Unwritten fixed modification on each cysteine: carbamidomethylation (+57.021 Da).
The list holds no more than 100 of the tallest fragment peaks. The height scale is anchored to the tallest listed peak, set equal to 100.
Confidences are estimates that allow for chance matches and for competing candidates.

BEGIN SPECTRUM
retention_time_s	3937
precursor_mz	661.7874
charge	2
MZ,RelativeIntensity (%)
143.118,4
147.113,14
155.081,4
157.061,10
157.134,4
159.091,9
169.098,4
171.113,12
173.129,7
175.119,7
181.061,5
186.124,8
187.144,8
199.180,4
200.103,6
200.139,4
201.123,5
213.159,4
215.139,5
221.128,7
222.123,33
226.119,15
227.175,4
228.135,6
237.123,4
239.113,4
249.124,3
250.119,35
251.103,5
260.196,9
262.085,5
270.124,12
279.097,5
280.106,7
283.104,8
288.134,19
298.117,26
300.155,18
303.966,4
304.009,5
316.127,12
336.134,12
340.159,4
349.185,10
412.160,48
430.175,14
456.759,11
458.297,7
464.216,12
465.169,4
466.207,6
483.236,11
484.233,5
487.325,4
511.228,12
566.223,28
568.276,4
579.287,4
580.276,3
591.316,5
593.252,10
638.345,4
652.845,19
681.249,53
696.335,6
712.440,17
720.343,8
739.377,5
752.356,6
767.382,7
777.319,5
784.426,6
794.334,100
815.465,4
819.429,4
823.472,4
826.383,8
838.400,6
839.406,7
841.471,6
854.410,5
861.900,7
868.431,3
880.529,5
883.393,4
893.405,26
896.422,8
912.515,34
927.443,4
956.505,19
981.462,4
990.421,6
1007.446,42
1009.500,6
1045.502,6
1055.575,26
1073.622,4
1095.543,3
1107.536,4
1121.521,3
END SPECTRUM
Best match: unknown
Precursor neutral mass: 1321.560 Da

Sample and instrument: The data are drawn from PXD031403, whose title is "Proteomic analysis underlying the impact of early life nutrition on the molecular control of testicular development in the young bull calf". Species of origin: Bos taurus. Sample conditions: material: testes parenchyma. The digest was prepared with trypsin. Acquired on Q Exactive with HCD.